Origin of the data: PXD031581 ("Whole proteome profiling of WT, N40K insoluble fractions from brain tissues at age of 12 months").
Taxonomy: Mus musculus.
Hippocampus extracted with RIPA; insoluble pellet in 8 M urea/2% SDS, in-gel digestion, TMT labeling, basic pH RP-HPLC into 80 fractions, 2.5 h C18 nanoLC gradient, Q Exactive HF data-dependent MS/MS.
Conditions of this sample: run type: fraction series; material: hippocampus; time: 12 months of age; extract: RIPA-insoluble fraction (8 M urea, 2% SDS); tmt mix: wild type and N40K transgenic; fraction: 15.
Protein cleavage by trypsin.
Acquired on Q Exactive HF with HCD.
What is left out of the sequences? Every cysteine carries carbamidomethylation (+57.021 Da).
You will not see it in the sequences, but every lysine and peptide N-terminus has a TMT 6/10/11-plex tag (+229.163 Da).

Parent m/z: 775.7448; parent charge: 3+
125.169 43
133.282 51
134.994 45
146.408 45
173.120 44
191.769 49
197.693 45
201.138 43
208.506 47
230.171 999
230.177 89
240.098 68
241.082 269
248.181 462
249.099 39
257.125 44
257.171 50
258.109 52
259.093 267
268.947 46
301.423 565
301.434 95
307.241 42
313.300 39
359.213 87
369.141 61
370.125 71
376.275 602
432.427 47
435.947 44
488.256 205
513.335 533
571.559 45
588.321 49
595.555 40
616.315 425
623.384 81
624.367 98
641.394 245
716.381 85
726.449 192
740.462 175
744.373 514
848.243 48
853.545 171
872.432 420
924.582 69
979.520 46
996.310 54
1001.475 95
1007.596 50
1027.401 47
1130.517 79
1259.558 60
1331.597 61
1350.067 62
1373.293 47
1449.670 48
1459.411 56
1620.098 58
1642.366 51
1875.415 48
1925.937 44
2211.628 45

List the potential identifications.
1. EEQQQEEEAAALVQHK: 99%

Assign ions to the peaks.
230.171 tag ion | 376.275 y1 | 513.335 y2 | 744.373 b4 | 616.315 b3 | 872.432 b5 | 241.082 internal EE-18 | 259.093 internal EE | 641.394 y3 | 488.256 b2 | 740.462 y4 | 853.545 y5 | 624.367 y3-17 | 1001.475 b6 | 359.213 b1 | 716.381 a4 | 623.384 y3-18 | 1130.517 b7 | 924.582 y6 | 240.098 internal EQ-18 | 1259.558 b8 | 258.109 internal EQ | 257.171 y2(2+) | 588.321 a3 | 257.125 internal QQ